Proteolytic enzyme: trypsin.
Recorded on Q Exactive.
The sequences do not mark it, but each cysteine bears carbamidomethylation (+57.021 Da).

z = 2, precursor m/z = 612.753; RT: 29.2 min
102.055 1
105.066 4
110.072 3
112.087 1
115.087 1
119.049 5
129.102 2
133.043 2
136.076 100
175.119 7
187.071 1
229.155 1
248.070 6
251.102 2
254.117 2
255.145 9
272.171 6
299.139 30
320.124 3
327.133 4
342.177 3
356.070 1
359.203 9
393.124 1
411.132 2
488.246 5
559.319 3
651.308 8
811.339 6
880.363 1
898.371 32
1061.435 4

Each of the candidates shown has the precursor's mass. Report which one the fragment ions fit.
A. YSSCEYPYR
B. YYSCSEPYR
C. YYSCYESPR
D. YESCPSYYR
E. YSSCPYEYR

Answer: C
Matched b and y fragment ions: 3 for A, 6 for B, 9 for C, 2 for D and 3 for E.

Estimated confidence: firm
Fragment annotation: 175.119: y1 | 272.171: y2 | 359.203: y3 | 488.246: y4 | 651.308: y5 | 811.339: y6 | 898.371: y7 | 1061.435: y8 | 327.133: b2 | 255.145: y2-NH3 | 342.177: y3-NH3 | 880.363: y7-H2O | 299.139: a2 | 248.070: SC internal | 251.102: YS internal | 393.124: YSC-H2O internal | 411.132: YSC internal | 102.055: E immonium | 112.087: R-NH3 immonium | 133.043: C(cam) immonium | 136.076: Y immonium